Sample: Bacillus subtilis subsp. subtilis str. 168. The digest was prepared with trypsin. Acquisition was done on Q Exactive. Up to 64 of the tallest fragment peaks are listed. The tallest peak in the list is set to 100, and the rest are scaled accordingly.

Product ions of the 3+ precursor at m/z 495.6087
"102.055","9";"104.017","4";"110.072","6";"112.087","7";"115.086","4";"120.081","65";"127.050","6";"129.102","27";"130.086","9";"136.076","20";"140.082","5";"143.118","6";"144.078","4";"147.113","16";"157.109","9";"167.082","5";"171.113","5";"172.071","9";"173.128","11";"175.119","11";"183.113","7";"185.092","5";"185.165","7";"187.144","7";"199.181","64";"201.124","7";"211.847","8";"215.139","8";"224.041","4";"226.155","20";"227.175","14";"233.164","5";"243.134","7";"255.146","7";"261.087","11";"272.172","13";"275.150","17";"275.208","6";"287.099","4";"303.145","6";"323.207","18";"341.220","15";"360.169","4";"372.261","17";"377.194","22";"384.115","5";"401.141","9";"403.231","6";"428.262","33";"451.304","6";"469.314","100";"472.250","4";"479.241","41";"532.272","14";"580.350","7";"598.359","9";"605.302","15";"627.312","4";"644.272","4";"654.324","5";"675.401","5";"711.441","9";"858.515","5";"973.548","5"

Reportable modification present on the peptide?
No reportable modification.

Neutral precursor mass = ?
With 1.00728 as the proton mass, (m/z − 1.00728) × 3 = 1483.804 Da.

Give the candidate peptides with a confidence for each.
IINGNDFLEPPKK (confidence 0.99)

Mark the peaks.
147.113: y1
275.208: y2
372.261: y3
469.314: y4
598.359: y5
711.441: y6
858.515: y7
973.548: y8
227.175: b2
341.220: b3
627.312: b6
129.102: y1-H2O
130.086: y1-NH3
451.304: y4-H2O
580.350: y5-H2O
323.207: b3-H2O
199.181: a2
144.078: int(NG-CO)
172.071: int(NG)
215.139: int(LE-CO)
226.155: int(PK)
243.134: int(LE)
287.099: int(GND)
401.141: int(NGND)
102.055: imm. E
120.081: imm. F

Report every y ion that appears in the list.
y1, y2, y3, y4, y5, y6, y7 and y8.

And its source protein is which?
Ribonuclease Z (rnz, P54548), residues 190 to 202.

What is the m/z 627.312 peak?
The signal at m/z 627.312 is annotated b6: the first 6 residues (IINGND), charge 1+.